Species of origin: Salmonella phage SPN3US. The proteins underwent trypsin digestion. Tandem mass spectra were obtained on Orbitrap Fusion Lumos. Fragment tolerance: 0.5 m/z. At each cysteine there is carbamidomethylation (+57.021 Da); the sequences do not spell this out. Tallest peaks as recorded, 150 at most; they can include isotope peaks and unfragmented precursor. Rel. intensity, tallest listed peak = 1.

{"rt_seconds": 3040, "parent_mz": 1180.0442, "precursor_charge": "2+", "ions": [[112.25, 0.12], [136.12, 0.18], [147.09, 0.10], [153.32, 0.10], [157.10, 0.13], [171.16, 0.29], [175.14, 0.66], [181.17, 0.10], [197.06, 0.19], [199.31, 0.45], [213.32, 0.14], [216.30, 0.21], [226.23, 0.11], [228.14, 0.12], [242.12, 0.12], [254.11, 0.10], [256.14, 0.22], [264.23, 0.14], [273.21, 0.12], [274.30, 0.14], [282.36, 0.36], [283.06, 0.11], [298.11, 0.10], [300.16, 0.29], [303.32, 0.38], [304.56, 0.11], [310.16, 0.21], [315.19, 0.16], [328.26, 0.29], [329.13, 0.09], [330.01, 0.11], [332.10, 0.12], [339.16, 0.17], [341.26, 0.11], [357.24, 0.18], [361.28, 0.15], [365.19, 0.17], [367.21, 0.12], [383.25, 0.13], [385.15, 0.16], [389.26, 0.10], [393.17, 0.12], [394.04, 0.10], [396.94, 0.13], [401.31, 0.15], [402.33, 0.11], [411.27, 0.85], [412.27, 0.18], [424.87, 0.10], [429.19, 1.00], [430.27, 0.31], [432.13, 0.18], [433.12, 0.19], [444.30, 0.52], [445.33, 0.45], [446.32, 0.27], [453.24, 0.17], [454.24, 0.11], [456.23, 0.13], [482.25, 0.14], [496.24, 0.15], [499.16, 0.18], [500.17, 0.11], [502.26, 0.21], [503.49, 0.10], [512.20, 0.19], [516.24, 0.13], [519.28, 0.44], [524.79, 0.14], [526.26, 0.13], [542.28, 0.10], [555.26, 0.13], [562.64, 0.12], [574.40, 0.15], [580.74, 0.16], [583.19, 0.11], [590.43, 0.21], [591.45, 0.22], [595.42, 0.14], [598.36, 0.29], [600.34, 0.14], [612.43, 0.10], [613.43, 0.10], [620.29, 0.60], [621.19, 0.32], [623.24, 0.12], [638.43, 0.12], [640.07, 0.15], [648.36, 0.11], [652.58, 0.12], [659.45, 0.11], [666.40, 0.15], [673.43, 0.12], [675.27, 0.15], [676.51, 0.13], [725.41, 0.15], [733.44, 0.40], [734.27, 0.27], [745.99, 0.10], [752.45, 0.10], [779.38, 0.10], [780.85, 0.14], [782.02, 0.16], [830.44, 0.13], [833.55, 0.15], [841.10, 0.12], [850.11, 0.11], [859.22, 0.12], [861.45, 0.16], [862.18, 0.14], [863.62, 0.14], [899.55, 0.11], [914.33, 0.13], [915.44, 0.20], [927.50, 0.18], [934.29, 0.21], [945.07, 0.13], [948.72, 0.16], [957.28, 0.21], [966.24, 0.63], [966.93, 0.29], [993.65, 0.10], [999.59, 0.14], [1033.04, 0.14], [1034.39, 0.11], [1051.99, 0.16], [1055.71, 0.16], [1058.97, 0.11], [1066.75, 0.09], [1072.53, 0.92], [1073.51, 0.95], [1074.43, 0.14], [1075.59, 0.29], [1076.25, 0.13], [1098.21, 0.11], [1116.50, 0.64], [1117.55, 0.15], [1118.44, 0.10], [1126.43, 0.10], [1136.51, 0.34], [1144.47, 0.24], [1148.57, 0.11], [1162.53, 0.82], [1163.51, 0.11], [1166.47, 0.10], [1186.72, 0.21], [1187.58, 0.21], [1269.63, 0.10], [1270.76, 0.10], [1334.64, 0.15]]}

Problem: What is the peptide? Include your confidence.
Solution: TPTEPSAGGEVM[Oxidation]NPNQLTSEQR - 99%

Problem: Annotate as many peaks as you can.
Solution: 429.19 (b4), 1072.53 (y9), 411.27 (b4-H2O), 175.14 (y1), 966.24 (y18++), 620.29 (y5), 199.31 (b2), 519.28 (y4), 733.44 (y6), 303.32 (y2), 621.19 (y5 isotope), 430.27 (b4 isotope), 300.16 (b3), 171.16 (a2), 502.26 (y4-NH3), 1186.72 (y10), 927.50 (b10), 412.27 (b4-H2O isotope), 861.45 (y7), 666.40 (b7-H2O), 526.26 (b5), 157.10 (y1-H2O), 181.17 (b2-H2O)

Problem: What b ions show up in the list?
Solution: b2, b3, b4, b5 and b10.

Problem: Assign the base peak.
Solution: The peak at m/z 429.19 comes from b4, that is, the first 4 residues (TPTE), charge 1+.